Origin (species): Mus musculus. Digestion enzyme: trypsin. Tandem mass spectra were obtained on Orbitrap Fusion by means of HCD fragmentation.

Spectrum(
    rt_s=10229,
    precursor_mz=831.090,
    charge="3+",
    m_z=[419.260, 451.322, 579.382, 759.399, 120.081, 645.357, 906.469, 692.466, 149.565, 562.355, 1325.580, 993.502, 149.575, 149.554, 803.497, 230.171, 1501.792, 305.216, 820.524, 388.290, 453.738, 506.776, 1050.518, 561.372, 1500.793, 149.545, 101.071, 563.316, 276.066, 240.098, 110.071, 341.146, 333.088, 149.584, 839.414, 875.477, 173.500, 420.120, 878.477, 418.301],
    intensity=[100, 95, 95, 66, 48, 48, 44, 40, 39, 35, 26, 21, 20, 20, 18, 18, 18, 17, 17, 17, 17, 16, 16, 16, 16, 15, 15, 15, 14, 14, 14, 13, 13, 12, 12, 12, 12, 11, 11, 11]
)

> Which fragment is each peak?
101.071 (imm. Q); 120.081 (imm. F); 276.066 (internal C(+57.02)D); 305.216 (cleaved tag); 333.088 (internal GC(+57.02)D); 341.146 (internal PEN); 419.260 (b1); 420.120 (internal SGC(+57.02)D); 451.322 (y1); 561.372 (y2-H2O); 562.355 (y2-NH3); 579.382 (y2); 645.357 (b3); 692.466 (y3); 759.399 (b4); 803.497 (y4-NH3); 820.524 (y4); 878.477 (a5); 906.469 (b5); 993.502 (b6); 1050.518 (b7); 1325.580 (b9)

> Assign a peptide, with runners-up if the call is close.
(+304.21)-NPENFSGC(+57.02)DFAQQIQK(+304.21)
Estimated confidence: confident
Lower-ranked matches: -

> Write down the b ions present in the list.
b1, b3, b4, b5, b6, b7 and b9.

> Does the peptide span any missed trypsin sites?
Zero.